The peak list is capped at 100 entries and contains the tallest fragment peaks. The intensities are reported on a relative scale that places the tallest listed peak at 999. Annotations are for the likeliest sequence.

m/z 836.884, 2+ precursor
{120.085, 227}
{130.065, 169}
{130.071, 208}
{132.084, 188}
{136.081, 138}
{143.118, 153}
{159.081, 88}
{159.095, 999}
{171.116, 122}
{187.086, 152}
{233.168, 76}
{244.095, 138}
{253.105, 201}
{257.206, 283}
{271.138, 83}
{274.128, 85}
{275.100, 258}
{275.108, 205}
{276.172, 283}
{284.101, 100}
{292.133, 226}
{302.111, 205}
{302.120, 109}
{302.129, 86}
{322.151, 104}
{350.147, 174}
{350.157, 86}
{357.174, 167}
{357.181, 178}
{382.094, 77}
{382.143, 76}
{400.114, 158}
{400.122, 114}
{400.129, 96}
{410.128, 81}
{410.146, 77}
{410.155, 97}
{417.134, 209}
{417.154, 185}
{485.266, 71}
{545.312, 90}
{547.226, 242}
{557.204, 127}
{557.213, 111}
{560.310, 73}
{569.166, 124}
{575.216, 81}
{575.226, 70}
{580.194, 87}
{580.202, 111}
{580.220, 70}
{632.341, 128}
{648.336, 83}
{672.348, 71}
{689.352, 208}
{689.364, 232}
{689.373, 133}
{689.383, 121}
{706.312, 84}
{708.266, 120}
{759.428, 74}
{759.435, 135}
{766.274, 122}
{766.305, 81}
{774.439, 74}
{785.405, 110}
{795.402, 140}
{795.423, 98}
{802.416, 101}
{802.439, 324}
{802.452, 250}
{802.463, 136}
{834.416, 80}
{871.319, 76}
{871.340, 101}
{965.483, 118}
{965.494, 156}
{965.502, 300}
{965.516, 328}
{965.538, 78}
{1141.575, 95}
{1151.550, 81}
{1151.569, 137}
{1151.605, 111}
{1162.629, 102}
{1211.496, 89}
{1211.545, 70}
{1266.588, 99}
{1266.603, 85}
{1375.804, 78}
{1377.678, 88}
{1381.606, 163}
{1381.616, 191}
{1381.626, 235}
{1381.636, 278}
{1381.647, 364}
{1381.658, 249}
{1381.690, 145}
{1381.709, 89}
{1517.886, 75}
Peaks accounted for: 292.13: y2 +WS | 708.27: y5 +WDD | 871.32: y6 +Y | 171.12: b2 +AV | 560.31: b5 +FKN | 689.36: b6 +E | 802.45: b7 +I | 965.52: b8 +Y | 1151.61: b9 +W | 1266.60: b10 +D | 1381.65: b11 +D | 672.35: b6-NH3 | 785.41: b7-NH3 | 143.12: a2 | 159.10: W immonium
First choice: AVFKNEIYWDDWS - very high, 99%
Chemical formula: C80H105N17O23 | Monoisotopic mass: 1671.7569 Da | Explained intensity: 22% | Bonds covered: 8 of 12 | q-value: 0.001 | Source protein: Sortilin-related receptor (SORL1, Q92673) | Protein's organism: Homo sapiens | Measured neutral mass: 1671.753 Da

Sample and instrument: Organism of origin: Homo sapiens. Recorded for this sample: run type: fraction series; strain: IHW09084; material: HLA-homozygous B lymphoblastoid cells; medium: RPMI with 15% fetal bovine serum and sodium pyruvate; extract: HLA-DQ-bound peptides (SPVL3 antibody affinity eluate); fraction: RP-HPLC fraction 24. Keep in mind that nobody digested this sample with a protease before measuring it. These spectra were measured on TripleTOF 5600.